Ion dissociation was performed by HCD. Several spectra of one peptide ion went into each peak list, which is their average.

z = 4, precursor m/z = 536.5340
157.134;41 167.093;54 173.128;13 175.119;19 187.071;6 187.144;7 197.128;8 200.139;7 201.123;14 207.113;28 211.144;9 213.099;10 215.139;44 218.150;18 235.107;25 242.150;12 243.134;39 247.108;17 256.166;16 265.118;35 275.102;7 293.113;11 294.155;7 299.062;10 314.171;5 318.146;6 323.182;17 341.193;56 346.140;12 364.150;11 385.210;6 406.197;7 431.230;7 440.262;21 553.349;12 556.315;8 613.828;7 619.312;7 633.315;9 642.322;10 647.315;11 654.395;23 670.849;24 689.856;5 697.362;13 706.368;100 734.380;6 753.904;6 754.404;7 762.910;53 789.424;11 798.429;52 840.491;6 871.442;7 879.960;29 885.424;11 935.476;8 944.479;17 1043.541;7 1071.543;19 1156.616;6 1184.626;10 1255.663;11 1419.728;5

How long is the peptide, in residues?
Residues: 20.

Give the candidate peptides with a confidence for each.
AAIEYAIANDRDSVTLVHKG [high]

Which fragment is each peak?
341.193,y_3
440.262,y_4
553.349,y_5
654.395,y_6
840.491,y_8
556.315,y_10^2
613.828,y_11^2
670.849,y_12^2
706.368,y_13^2
762.910,y_14^2
798.429,y_15^2
879.960,y_16^2
944.479,y_17^2
256.166,b_3
385.210,b_4
619.312,b_6
323.182,y_3-18
697.362,y_13-18^2
753.904,y_14-18^2
754.404,y_14-17^2
789.424,y_15-18^2
871.442,y_16-17^2
935.476,y_17-18^2
173.128,VT-28 internal
187.144,TL-28 internal
197.128,TL-18 internal
201.123,VT internal
207.113,YA-28 internal
215.139,TL internal
235.107,YA internal
243.134,IE internal
265.118,EY-28 internal
275.102,EY-18 internal
293.113,EY internal
314.171,AIE internal
346.140,EYA-18 internal
364.150,EYA internal
406.197,IEY internal

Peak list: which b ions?
b3, b4 and b6.

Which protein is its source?
Isocitrate dehydrogenase [NADP] (icd, P08200), residues 212 to 231.